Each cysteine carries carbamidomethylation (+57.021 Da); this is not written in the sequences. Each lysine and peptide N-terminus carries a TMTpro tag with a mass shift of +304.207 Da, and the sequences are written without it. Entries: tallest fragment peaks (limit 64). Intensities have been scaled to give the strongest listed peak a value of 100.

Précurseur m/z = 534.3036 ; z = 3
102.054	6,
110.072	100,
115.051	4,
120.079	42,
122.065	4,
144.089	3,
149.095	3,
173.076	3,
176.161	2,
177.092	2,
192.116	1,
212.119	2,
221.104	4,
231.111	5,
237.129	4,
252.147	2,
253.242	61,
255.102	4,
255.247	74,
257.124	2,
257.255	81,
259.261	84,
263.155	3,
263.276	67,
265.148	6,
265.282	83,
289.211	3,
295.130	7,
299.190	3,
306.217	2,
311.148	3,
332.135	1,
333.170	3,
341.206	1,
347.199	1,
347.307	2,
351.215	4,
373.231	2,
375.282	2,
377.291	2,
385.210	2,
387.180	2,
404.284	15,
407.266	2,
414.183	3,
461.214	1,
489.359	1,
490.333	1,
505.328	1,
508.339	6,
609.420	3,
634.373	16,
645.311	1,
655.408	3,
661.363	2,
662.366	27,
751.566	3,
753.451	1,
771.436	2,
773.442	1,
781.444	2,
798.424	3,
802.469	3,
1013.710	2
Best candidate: VEEHFFGK
Confidence: strong, 95%
Calculated mass: 1599.8906 Da; Precursor mass error: -1.0 ppm; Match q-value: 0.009; Species: Cricetulus griseus; Residues the ladder does not order: G7-K8
Fragment annotation: 102.054 = E immonium, 110.072 = H immonium, 120.079 = F immonium, 404.284 = b1, 490.333 = y2-H2O, 505.328 = a2, 508.339 = y2, 634.373 = a3, 655.408 = y3, 662.366 = b3, 802.469 = y4

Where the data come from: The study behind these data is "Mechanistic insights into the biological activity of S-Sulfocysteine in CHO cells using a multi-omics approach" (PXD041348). Species sampled: Cricetulus griseus. Conditions of this sample: run type: fraction series; strain: CHO-K1 GS; material: cells; extract: tryptic peptides, high pH reversed-phase fraction; fraction: fraction 3. The protease used was trypsin. Acquired on timsTOF Pro.